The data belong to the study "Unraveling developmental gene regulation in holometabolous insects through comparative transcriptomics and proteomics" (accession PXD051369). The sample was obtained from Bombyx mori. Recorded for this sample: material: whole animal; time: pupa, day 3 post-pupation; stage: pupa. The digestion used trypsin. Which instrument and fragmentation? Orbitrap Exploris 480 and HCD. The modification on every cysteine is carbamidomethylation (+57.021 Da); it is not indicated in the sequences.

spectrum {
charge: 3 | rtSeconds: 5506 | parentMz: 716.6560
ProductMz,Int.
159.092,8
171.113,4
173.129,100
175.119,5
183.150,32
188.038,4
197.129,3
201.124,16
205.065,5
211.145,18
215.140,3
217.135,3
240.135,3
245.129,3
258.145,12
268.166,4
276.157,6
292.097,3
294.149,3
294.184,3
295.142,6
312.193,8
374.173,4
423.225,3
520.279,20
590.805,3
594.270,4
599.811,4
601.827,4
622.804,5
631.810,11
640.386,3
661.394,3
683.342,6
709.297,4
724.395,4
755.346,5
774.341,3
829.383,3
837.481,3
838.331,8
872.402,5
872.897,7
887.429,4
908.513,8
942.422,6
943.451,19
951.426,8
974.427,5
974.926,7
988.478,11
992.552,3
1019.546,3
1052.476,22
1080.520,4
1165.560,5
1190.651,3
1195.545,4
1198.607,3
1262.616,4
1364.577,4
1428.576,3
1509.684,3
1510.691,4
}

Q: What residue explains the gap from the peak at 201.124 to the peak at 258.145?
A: The gap comes to 57.021. The residue that fits is glycine (G), residue mass 57.021.

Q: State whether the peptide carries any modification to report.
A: Yes - oxidation on M4.

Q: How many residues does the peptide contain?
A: It contains 17 residues.

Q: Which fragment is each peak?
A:
ion	m/z
y2 +EK	276.157
y3 +F	423.225
y4 +P	520.279
y5 +Y	683.342
y7 +PY	943.451
y8 +H	1080.520
y9 +D	1195.545
y11 +WQ	1509.684
y11++	755.346
y13++ +SF	872.402
y15++ +GM(ox)	974.427
b2 +TV	201.124
b3 +G	258.145
y6-NH3	829.383
y15-CH4SO++	942.422
b3-H2O	240.135
a2	173.129
int GM(ox)	205.065
int PF-CO	217.135
int PF	245.129
int GM(ox)S	292.097
int PFE	374.173
imm W	159.092
y13++ isotope	872.897
y15++ isotope	974.926
y11 isotope	1510.691

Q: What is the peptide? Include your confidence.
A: TVGM(ox)SFWQDHPYYPFEK [very high]